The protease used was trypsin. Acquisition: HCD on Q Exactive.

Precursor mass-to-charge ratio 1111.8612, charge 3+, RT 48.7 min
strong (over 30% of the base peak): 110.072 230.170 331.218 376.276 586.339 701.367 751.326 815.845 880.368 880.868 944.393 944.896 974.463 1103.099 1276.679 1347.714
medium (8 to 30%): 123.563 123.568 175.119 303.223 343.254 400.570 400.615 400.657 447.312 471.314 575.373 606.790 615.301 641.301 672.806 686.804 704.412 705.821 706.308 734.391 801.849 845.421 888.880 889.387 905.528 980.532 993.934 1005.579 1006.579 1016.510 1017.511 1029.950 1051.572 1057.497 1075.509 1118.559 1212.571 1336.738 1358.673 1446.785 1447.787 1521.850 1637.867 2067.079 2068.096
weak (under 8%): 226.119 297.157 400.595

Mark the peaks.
[(175.119, "y1"), (734.391, "y6"), (980.532, "y8"), (1051.572, "y9"), (1276.679, "y11"), (1347.714, "y12"), (1446.785, "y13"), (331.218, "b1"), (845.421, "b7"), (974.463, "b8"), (1075.509, "b9"), (1212.571, "b10"), (606.790, "b10(2+)"), (686.804, "b11(2+)"), (751.326, "b12(2+)"), (815.845, "b13(2+)"), (880.368, "b14(2+)"), (944.393, "b15(2+)"), (993.934, "b16(2+)"), (1057.497, "b9-18"), (303.223, "a1"), (226.119, "internal-PQ"), (297.157, "internal-APQ"), (110.072, "imm. H"), (230.170, "cleaved tag"), (880.868, "b14(2+) M+1"), (944.896, "b15(2+) M+1"), (1447.787, "y13 M+1")]

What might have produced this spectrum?
- (tmt)-TPSGGSEETHC(cam)EEEQVAPQAFVFGQNLR (0.99)

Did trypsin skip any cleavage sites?
There are none.

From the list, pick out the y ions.
y1, y6, y8, y9, y11, y12 and y13.

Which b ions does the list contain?
b1, b7, b8, b9, b10, b11, b12, b13, b14, b15 and b16.

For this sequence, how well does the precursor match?
The calculated value is m/z 1111.8596, and the resulting error is +1.4 ppm.